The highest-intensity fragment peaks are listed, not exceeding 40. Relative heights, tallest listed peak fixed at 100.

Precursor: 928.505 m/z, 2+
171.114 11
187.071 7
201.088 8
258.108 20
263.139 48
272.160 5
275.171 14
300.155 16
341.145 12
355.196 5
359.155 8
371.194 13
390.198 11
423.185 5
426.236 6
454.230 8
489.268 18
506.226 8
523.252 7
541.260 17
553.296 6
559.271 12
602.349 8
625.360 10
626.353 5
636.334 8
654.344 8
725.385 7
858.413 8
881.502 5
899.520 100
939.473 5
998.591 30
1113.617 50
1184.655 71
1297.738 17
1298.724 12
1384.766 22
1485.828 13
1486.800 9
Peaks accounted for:
y3 275.171
y4 390.198
y5 489.268
y6 602.349
y9 899.520
y10 998.591
y11 1113.617
y12 1184.655
y13 1297.738
y14 1384.766
y15 1485.828
b2 171.114
b3 300.155
b4 371.194
b6 559.271
b9 858.413
y9-H2O 881.502
b5-H2O 454.230
b6-H2O 541.260
b7-H2O 654.344
b8-H2O 725.385
b10-H2O 939.473
a3 272.160
internal GE 187.071
internal EA 201.088
internal GEA 258.108
internal GEAT 359.155
internal PSLIVD 625.360
Suggested sequence: IGEATSLADVPSLIVDGAK
ID confidence: secure, 99%
Formula: C81H138N20O29
Monoisotopic mass: 1854.9939 Da
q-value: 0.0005
Protein match: Universal stress family protein (C7S16_5679, A0AAW9CQP1)
Residues: 86-104
Residues the ladder does not order: I1-G2, P11-L13, G17-K19

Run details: The study covers Homo sapiens and Burkholderia thailandensis. Proteolysis: trypsin. For these measurements the instrument was Q Exactive.